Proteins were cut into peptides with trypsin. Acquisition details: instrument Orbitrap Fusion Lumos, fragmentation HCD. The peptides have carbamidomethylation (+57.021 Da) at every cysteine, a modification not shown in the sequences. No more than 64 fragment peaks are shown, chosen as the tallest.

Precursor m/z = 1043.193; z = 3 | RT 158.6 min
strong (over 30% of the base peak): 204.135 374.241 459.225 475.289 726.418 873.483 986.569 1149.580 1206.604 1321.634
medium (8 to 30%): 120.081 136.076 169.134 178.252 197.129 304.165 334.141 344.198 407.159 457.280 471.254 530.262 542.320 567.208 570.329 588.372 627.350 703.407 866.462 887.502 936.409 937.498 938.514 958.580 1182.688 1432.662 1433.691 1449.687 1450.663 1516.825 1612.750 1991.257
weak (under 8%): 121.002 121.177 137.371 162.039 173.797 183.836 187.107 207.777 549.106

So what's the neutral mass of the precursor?
Neutral mass = 3 × (m/z − 1.00728) = 3126.557 Da.

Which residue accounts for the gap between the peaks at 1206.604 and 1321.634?
They sit 115.030 apart, and that matches aspartate (D) (residue mass 115.027).

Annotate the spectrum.
- immonium F, 120.08
- immonium Y, 136.08
- int(PV-CO), 169.13
- y2-NH3, 187.11
- int(PV), 197.13
- y2, 204.14
- int(GVF), 304.17
- int(FDA), 334.14
- a3, 344.20
- y4, 374.24
- int(YQD), 407.16
- y5-H2O, 457.28
- int(PVFD), 459.23
- b4, 471.25
- y5, 475.29
- int(PVFDA), 530.26
- b10^2, 542.32
- b5, 570.33
- y6, 588.37
- b6, 627.35
- y7, 703.41
- b7, 726.42
- y8, 866.46
- b8, 873.48
- y9, 937.50
- a9, 958.58
- b9, 986.57
- y11, 1149.58
- b11, 1182.69
- y12, 1206.60
- y13, 1321.63
- y14-NH3, 1432.66
- y14, 1449.69
- y15, 1612.75

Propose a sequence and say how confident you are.
- KENVVGVFLPVFDAYQDGPDAYDLTGLGK | 99%

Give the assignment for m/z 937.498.
m/z 937.498: y9, the last 9 residues (AYDLTGLGK), charge 1+.